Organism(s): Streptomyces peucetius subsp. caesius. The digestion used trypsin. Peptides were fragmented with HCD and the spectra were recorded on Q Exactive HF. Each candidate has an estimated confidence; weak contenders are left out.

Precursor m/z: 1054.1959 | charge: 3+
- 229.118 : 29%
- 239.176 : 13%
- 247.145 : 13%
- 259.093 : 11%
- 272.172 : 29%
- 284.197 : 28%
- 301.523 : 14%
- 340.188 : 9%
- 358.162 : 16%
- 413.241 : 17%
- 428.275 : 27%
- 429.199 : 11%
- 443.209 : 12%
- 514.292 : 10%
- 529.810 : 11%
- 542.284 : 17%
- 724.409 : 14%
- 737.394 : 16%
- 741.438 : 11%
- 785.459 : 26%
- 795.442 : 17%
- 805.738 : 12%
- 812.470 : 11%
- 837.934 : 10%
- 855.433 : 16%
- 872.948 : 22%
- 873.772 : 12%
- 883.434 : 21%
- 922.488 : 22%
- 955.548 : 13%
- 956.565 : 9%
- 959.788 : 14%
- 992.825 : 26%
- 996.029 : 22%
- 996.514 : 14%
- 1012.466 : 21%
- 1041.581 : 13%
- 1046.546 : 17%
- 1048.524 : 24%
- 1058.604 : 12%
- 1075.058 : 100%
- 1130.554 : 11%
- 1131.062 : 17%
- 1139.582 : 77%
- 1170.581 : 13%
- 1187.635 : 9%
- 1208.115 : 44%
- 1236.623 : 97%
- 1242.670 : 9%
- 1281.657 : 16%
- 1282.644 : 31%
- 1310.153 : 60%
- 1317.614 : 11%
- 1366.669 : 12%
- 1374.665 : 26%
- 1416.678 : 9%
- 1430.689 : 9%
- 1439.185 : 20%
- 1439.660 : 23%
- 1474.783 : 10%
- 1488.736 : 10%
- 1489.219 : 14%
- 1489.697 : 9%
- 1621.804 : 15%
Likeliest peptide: ALVEEFGHEGTFVAAESAQEFVAALERPR 0.99
Mods: none
Calculated mass: 3159.5625 Da
Bond coverage: 18 of 28
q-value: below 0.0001
Precursor neutral mass: 3159.566 Da
Residues the ladder does not order: A1-L2, A14-E16, S17-E20, F21-V22, A24-E26, P28-R29
Fragment annotation:
y2	272.172
y3	428.275
y6	741.438
y7	812.470
y9	1058.604
y9++	529.810
y13++	737.394
y16++	872.948
y17++	922.488
y18++	996.029
y19++	1046.546
y20++	1075.058
y21++	1139.582
y22++	1208.115
y23++	1236.623
y24++	1310.153
y25++	1374.665
y26++	1439.185
y27++	1488.736
y27+++	992.825
b3	284.197
b4	413.241
b5	542.284
b8	883.434
b9	1012.466
b12	1317.614
b13	1416.678
y6-NH3	724.409
y7-NH3	795.442
y9-NH3	1041.581
y21-NH3++	1131.062
y26-NH3++	1430.689
a8	855.433
precursor-NH3+++	1048.524
internal VE	229.118
internal FV	247.145
internal EE	259.093
internal VEE	358.162